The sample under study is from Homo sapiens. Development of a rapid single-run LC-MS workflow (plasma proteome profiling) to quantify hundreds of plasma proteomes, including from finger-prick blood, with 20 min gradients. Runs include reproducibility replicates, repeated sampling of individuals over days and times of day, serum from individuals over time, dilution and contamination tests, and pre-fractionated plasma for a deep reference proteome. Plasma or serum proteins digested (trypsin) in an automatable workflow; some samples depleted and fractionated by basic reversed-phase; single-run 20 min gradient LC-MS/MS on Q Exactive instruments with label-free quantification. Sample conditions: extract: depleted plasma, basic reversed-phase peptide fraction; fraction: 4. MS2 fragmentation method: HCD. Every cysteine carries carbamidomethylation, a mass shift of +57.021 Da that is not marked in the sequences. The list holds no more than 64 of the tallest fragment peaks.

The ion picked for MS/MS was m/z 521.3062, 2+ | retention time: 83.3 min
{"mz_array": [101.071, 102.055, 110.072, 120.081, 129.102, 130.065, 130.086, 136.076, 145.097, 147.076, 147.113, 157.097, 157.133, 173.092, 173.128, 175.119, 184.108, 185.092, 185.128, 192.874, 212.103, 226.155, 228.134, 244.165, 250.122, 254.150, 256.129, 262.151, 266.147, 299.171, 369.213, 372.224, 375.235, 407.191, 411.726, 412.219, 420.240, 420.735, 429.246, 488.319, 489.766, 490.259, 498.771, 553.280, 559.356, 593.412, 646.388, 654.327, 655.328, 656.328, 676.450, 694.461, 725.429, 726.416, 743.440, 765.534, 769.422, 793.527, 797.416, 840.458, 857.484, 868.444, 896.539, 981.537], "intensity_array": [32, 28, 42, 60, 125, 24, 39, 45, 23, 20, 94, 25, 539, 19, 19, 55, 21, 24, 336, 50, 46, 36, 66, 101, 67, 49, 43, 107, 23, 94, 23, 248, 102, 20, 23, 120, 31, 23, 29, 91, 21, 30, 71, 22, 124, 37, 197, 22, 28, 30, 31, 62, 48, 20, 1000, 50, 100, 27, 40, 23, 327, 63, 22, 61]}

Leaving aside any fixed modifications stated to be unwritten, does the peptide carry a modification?
No, there is none to report.

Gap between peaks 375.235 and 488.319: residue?
With a residue mass of 113.084, leucine or isoleucine (L/I) matches the gap of 113.084.

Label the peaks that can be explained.
y1 at 175.12; y2 at 262.15; y3 at 375.24; y4 at 488.32; y5 at 559.36; y6 at 646.39; y7 at 743.44; y7 2+ at 372.22; y8 at 857.48; y8 2+ at 429.25; b2 at 185.13; b3 at 299.17; y7-H2O at 725.43; y7-NH3 at 726.42; y8-NH3 at 840.46; y8-H2O 2+ at 420.24; y8-NH3 2+ at 420.74; a2 at 157.13; int. PS-CO at 157.10; int. NP-CO at 184.11; int. PS at 185.09; int. NP at 212.10; int. LN at 228.13; int. PSA at 256.13; int. PSAL at 369.21; int. LNPS at 412.22

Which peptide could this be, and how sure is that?
ALNPSALLSR
Probability: 99%